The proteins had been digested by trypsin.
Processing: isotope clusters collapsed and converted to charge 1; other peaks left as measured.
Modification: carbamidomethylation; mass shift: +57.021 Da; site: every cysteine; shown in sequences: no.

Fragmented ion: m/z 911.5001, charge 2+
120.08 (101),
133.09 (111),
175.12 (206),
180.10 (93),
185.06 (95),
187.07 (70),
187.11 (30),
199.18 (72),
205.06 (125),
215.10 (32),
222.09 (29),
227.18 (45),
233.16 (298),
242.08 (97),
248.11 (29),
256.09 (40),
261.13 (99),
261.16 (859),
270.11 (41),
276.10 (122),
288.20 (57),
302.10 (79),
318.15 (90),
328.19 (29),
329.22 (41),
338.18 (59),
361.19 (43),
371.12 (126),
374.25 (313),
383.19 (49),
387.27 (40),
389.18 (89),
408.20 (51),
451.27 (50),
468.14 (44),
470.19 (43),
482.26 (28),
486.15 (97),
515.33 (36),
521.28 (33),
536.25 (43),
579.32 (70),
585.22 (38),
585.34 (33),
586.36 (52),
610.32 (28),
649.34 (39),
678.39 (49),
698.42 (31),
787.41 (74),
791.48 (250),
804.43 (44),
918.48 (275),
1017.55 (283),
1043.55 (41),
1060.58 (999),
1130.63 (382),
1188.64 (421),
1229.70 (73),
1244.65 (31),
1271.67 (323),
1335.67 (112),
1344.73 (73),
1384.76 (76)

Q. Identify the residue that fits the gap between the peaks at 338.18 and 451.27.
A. Taking the difference yields 113.09, in agreement with leucine or isoleucine (L/I), residue mass 113.08.

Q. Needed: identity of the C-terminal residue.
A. Arginine, symbol R.

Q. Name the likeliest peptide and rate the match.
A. LFLIM(+15.99)GAPGDIVQLYR, 99%

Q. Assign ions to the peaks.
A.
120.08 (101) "F immonium",
133.09 (111) "n/a",
175.12 (206) "y1",
180.10 (93) "n/a",
185.06 (95) "n/a",
187.07 (70) "n/a",
187.11 (30) "n/a",
199.18 (72) "int(LI-CO)",
205.06 (125) "int(M(+15.99)G)",
215.10 (32) "n/a",
222.09 (29) "n/a",
227.18 (45) "int(LI)",
233.16 (298) "a2",
242.08 (97) "n/a",
248.11 (29) "n/a",
256.09 (40) "n/a",
261.13 (99) "int(IM(+15.99))",
261.16 (859) "b2",
270.11 (41) "int(PGD)",
276.10 (122) "int(M(+15.99)GA)",
288.20 (57) "n/a",
302.10 (79) "n/a",
318.15 (90) "int(IM(+15.99)G)",
328.19 (29) "int(DIV)",
329.22 (41) "n/a",
338.18 (59) "y2",
361.19 (43) "n/a",
371.12 (126) "n/a",
374.25 (313) "b3",
383.19 (49) "int(PGDI)",
387.27 (40) "n/a",
389.18 (89) "int(IM(+15.99)GA)",
408.20 (51) "n/a",
451.27 (50) "y3",
468.14 (44) "n/a",
470.19 (43) "n/a",
482.26 (28) "int(PGDIV)",
486.15 (97) "n/a",
515.33 (36) "n/a",
521.28 (33) "int(FLIM(+15.99))",
536.25 (43) "n/a",
579.32 (70) "y4",
585.22 (38) "n/a",
585.34 (33) "n/a",
586.36 (52) "n/a",
610.32 (28) "int(PGDIVQ)",
649.34 (39) "n/a",
678.39 (49) "y5",
698.42 (31) "b7-CH4SO",
787.41 (74) "n/a",
791.48 (250) "y6",
804.43 (44) "n/a",
918.48 (275) "n/a",
1017.55 (283) "n/a",
1043.55 (41) "y9-NH3",
1060.58 (999) "y9",
1130.63 (382) "n/a",
1188.64 (421) "y11",
1229.70 (73) "n/a",
1244.65 (31) "n/a",
1271.67 (323) "y12-CH4SO",
1335.67 (112) "y12",
1344.73 (73) "n/a",
1384.76 (76) "y13-CH4SO"

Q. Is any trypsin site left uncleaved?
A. None were missed.